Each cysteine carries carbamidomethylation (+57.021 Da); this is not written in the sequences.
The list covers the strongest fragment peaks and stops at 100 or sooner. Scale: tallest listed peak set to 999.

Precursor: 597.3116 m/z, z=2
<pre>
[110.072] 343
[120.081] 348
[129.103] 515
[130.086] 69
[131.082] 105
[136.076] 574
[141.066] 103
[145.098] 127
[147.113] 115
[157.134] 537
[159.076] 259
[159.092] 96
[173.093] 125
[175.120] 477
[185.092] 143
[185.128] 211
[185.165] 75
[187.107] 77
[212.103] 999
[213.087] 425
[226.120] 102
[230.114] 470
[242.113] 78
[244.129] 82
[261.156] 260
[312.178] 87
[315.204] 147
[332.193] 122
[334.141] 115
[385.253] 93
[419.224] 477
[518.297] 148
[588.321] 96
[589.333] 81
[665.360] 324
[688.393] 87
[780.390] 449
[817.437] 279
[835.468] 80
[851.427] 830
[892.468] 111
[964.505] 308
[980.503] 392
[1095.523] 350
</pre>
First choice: ASAIADFVSANK
Reliability: 99%
Modified residues: none; Molecular formula: C52H84N14O18; Precursor mass error: -0.1 ppm; Observed mass: 1192.609 Da; Residues whose order the peaks leave open: A1-S2
Assigned peaks: 120.081 -> imm(F), 129.103 -> y1-18, 130.086 -> y1-17, 131.082 -> a2, 141.066 -> b2-18, 147.113 -> y1, 157.134 -> int. AI-28, 159.076 -> b2, 185.128 -> int. AI, 187.107 -> int. VS, 212.103 -> b3-18, 230.114 -> b3, 244.129 -> y2-17, 261.156 -> y2, 332.193 -> y3, 334.141 -> int. ADF, 419.224 -> y4, 518.297 -> y5, 665.360 -> y6, 780.390 -> y7, 851.427 -> y8, 964.505 -> y9

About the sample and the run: The protease here was trypsin. Data acquired on Q Exactive.